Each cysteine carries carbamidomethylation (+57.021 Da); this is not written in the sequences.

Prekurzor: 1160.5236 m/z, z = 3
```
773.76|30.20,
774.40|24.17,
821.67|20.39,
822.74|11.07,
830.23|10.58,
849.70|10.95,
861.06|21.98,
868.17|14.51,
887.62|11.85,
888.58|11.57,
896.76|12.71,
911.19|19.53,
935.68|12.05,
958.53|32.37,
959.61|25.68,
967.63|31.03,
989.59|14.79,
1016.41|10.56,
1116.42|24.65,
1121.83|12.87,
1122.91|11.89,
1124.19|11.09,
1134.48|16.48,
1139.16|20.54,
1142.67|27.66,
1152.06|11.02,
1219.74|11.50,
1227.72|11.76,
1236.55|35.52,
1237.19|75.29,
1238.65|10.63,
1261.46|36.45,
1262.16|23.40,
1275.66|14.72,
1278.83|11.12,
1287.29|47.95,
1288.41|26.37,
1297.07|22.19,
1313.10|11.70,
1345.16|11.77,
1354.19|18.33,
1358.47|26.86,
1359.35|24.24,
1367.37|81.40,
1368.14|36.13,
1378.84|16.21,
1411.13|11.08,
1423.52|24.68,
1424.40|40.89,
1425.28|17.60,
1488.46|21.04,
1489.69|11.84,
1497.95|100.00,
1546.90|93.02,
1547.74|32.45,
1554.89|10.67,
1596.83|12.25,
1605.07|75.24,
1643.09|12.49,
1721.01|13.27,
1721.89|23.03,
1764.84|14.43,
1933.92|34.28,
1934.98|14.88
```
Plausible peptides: {"M(ox)QGYNVLHPMGWDAFGLPAEQYALDTGNDPR": "uncertain, 60%", "MQGYNVLHPM(ox)GWDAFGLPAEQYALDTGNDPR": "outside chance, 30%"}
The fragments leave the site open.
Source protein: Leucine--tRNA ligase (leuS, A6QHU1)
Position in protein: 68-98
Observed mass: 3478.549 Da
Ion assignments under the best match:
| m/z | ion |
|---|---|
| 1546.90 | y14 |
| 1605.07 | b29^2 |
| 1261.46 | y23^2 or b22^2 |
| 1933.92 | b17 |
| 1547.74 | y14 M+1 |
| 958.53 | y9 |
| 967.63 | b17^2 |
| 773.76 | b13^2 or y14^2 |
| 774.40 | y7 |
| 1297.07 | b23^2 |
| 911.19 | b16^2 |
| 887.62 | y8 |
| 1411.13 | b25^2 |

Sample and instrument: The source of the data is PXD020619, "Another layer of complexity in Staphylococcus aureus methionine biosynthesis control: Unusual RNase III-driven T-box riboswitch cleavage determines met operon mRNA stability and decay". The biological source of the sample is Staphylococcus aureus subsp. aureus str. Newman. Experimental condition: strain: Newman; material: cells; medium: chemically defined medium without methionine; treatment: methionine addition after methionine deprivation; dose: 10 mM methionine; time: 60 min after methionine addition; method: Orbitrap Elite, label-free. Protein digestion was performed with trypsin. Precursors were fragmented using CID. Fragments were measured at unit resolution, so match them within 0.5 m/z.